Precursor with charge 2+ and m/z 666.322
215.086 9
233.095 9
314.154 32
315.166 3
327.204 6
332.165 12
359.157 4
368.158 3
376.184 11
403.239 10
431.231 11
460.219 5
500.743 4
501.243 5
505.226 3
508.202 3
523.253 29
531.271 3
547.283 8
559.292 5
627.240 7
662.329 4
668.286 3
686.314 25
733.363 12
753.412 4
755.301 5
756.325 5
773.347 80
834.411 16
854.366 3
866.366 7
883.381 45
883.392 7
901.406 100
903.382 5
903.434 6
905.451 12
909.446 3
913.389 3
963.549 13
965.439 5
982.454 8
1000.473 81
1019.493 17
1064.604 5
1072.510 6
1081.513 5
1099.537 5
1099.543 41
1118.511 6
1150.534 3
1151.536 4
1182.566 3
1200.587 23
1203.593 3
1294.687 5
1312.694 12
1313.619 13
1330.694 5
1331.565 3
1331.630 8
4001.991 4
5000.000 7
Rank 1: MTVVQSYFNDK 99%
Formula: C59H90N14O19S
Monoisotopic mass: 1330.6227 Da
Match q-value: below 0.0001
Source protein: Calcium-transporting ATPase (B3G3X4)
Protein positions: 720-730
Order not fixed by the main ion series: N9-K11
Explained peaks: b2-H2O+ = 215.086, b2+ = 233.095, b3-H2O+ = 314.154, internal VQS = 315.166, internal VVQ = 327.204, b3+ = 332.165, y3-NH3+ = 359.157, y3+ = 376.184, a4+ = 403.239, b4+ = 431.231, y8++ = 500.743, y8++ iso1 = 501.243, y4+ = 523.253, b5+ = 559.292, y5+ = 686.314, y6-NH3+ = 756.325, y6+ = 773.347, y7-H2O+ = 883.392, y7+ = 901.406, y8-H2O+ = 982.454, y8+ = 1000.473, y9+ = 1099.543, y10-H2O+ = 1182.566, y10+ = 1200.587, precursor+ = 1331.630

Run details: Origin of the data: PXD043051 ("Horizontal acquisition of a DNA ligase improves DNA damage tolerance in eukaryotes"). The sample was taken from Adineta vaga. Conditions of this sample: material: whole animal soluble protein extract. Enzymatic digestion was performed using trypsin. MS instrument: timsTOF Pro.